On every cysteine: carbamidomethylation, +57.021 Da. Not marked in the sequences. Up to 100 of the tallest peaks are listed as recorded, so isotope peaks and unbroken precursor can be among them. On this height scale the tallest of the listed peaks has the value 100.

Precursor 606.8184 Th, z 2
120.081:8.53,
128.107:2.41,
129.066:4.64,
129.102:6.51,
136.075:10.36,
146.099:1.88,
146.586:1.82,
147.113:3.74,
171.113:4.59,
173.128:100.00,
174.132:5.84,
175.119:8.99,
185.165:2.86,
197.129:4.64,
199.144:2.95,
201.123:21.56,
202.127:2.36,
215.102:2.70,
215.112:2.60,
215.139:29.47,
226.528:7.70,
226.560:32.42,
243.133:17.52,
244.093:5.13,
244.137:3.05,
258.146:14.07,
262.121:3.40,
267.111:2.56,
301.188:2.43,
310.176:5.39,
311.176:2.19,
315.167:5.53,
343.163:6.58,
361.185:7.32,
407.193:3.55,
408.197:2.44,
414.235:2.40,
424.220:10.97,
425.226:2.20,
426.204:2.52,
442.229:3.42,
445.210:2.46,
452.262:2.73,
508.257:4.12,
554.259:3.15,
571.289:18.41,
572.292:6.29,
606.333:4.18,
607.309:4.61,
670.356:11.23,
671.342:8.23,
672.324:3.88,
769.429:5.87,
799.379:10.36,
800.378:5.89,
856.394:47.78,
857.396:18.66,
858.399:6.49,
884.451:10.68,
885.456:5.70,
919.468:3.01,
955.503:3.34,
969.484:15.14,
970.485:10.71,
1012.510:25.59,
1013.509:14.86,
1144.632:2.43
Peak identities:
| m/z | ion |
|---|---|
| 147.113 | y1 +K |
| 310.176 | y2 +Y |
| 424.220 | y3 +N |
| 571.289 | y4 +F |
| 670.356 | y5 +V |
| 769.429 | y6 +V |
| 884.451 | y7 +D |
| 1012.510 | y9 +GA |
| 201.123 | b2 +SL |
| 258.146 | b3 +G |
| 129.102 | y1-H2O |
| 407.193 | y3-NH3 |
| 554.259 | y4-NH3 |
| 426.204 | b5-H2O |
| 173.128 | a2 |
| 129.066 | internal GA |
| 171.113 | internal LG |
| 199.144 | internal VV |
| 215.102 | internal DV |
| 244.093 | internal GAD |
| 262.121 | internal FN |
| 343.163 | internal GADV |
| 120.081 | immonium F |
| 136.075 | immonium Y |
| 174.132 | a2 13C |
| 202.127 | b2 13C |
| 425.226 | y3 13C |
| 572.292 | y4 13C |
| 885.456 | y7 13C |
| 1013.509 | y9 13C |
Likeliest peptide: SLGADVVFNYK [99%]
Modifications: none
Calculated monoisotopic mass: 1211.6186 Da
Precursor mass error: +3.0 ppm
Bond coverage: 9 of 10
Measured neutral mass: 1211.622 Da
Order not shown by the fragments: S1-L2
Likely co-fragmented peptide: ELIGGAYFGER [z=2] - y1 175.119, b2 243.133, y3 361.185, y7 799.379, y8 856.394, y9 969.484

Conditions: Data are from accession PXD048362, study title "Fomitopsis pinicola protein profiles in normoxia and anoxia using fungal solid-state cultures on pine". The sample material stems from Fomitopsis pinicola. Proteolytic enzyme: trypsin. Spectra from Orbitrap Exploris 480.